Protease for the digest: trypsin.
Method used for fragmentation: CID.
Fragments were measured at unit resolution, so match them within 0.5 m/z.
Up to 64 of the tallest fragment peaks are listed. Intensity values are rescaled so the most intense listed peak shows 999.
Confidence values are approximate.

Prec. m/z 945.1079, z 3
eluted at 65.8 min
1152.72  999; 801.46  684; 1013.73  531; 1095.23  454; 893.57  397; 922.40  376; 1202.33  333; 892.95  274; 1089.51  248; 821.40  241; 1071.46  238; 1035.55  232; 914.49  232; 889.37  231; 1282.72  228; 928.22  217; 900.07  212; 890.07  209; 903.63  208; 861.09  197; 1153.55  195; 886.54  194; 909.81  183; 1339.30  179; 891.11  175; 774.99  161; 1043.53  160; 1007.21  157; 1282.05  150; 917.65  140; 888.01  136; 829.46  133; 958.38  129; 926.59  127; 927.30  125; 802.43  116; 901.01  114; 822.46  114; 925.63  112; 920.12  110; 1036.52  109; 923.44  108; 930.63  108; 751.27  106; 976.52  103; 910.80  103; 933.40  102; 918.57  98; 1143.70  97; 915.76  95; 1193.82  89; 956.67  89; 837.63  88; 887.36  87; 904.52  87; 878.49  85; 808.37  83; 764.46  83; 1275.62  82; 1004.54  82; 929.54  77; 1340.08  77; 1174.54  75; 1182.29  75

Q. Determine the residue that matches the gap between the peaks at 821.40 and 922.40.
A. A difference of 101.00 is observed; it matches threonine (T), residue mass 101.05.

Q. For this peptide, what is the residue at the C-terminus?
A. That is lysine (K).

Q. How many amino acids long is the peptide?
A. Residues: 26.

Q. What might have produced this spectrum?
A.
- GVNC[Carbamidomethyl]VDYFTGGDRPFLITGSDDQTAK - near certain

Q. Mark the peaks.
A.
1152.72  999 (y21(2+)); 801.46  684 (n/a); 1013.73  531 (y19(2+)); 1095.23  454 (y20(2+)); 893.57  397 (y24(3+)); 922.40  376 (y9); 1202.33  333 (y22(2+)); 892.95  274 (n/a); 1089.51  248 (n/a); 821.40  241 (y8); 1071.46  238 (n/a); 1035.55  232 (y10 or b19(2+)); 914.49  232 (n/a); 889.37  231 (n/a); 1282.72  228 (n/a); 928.22  217 (n/a); 900.07  212 (b16(2+)); 890.07  209 (n/a); 903.63  208 (n/a); 861.09  197 (y16(2+)); 1153.55  195 (n/a); 886.54  194 (n/a); 909.81  183 (n/a); 1339.30  179 (y24(2+)); 891.11  175 (n/a); 774.99  161 (y14(2+)); 1043.53  160 (n/a); 1007.21  157 (b18(2+)); 1282.05  150 (y23(2+)); 917.65  140 (n/a); 888.01  136 (n/a); 829.46  133 (n/a); 958.38  129 (n/a); 926.59  127 (n/a); 927.30  125 (n/a); 802.43  116 (n/a); 901.01  114 (n/a); 822.46  114 (y8 M+1); 925.63  112 (n/a); 920.12  110 (n/a); 1036.52  109 (n/a); 923.44  108 (y9 M+1); 930.63  108 (n/a); 751.27  106 (n/a); 976.52  103 (n/a); 910.80  103 (n/a); 933.40  102 (n/a); 918.57  98 (n/a); 1143.70  97 (n/a); 915.76  95 (n/a); 1193.82  89 (n/a); 956.67  89 (b17(2+)); 837.63  88 (n/a); 887.36  87 (n/a); 904.52  87 (n/a); 878.49  85 (n/a); 808.37  83 (b7); 764.46  83 (y7); 1275.62  82 (n/a); 1004.54  82 (n/a); 929.54  77 (n/a); 1340.08  77 (n/a); 1174.54  75 (n/a); 1182.29  75 (n/a)

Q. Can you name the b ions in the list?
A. b7, b16, b17 and b18.

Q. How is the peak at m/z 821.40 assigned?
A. At m/z 821.40: y8, corresponding to the last 8 residues (GSDDQTAK), charge 1+.

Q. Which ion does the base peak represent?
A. The ion observed at m/z 1152.72 is y21(2+). It represents the last 21 residues (DYFTGGDRPFLITGSDDQTAK), charge 2+.